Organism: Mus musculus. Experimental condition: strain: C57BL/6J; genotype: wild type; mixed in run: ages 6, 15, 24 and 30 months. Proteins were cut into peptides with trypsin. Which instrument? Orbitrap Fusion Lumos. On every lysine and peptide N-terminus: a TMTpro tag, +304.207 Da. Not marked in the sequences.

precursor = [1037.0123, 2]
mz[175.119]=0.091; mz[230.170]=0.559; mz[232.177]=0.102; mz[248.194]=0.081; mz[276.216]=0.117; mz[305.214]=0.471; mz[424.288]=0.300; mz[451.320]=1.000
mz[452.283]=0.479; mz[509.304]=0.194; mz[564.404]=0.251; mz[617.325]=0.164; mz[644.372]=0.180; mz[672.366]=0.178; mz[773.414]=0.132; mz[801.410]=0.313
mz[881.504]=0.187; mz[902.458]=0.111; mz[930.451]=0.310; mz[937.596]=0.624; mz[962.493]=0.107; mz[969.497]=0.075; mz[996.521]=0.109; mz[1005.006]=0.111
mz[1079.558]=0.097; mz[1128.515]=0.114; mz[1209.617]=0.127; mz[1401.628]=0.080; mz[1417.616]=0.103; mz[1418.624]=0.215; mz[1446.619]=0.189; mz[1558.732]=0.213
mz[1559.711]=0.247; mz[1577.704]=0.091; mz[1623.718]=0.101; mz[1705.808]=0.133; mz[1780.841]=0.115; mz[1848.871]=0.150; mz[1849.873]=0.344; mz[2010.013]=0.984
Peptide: FGYEEM(+15.99)DN(-17.03)GYLK, 0.70; alternatively none of these, 0.30
Precursor neutral mass: 2072.010 Da
Labelled peaks:
mz,ion
451.320,y1
564.404,y2
881.504,y5
452.283,b1
509.304,b2
672.366,b3
801.410,b4
930.451,b5
1128.515,b7-CH4SO
424.288,a1
644.372,a3
773.414,a4
902.458,a5
1005.006,p-CH4SO 2+
305.214,intact tag